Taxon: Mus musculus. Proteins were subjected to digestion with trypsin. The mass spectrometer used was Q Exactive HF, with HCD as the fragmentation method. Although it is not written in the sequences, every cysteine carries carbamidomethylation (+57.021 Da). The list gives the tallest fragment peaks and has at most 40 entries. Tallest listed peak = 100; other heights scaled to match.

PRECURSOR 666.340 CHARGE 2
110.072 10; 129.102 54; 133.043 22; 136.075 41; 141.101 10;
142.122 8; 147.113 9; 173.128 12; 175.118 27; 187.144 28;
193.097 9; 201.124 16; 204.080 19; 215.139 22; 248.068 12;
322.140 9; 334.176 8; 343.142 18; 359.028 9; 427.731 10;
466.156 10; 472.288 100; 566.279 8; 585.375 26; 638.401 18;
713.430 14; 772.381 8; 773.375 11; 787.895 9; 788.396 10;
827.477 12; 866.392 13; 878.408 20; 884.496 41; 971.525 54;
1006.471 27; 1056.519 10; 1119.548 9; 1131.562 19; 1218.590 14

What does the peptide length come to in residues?
12 residues long.

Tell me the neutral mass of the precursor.
1330.665 Da, the result of (m/z minus 1.00728) times 2.

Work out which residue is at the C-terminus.
R, arginine.

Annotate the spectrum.
175.118 = y1 +R; 472.288 = y4 +PTV; 585.375 = y5 +L; 713.430 = y6 +Q; 827.477 = y7 +N; 884.496 = y8 +G; 971.525 = y9 +S; 1131.562 = y10 +C; 566.279 = y10++; 1218.590 = y11 +S; 201.124 = b2 +IS; 343.142 = b3-H2O; 173.128 = a2; 248.068 = internal SC; 133.043 = imm. C(cam)

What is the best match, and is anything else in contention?
ISCSGNQLPTVR
Certainty: 99%

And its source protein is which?
Collagen alpha-3(VI) chain (Col6a3, E9PWQ3), residues 1872 to 1883.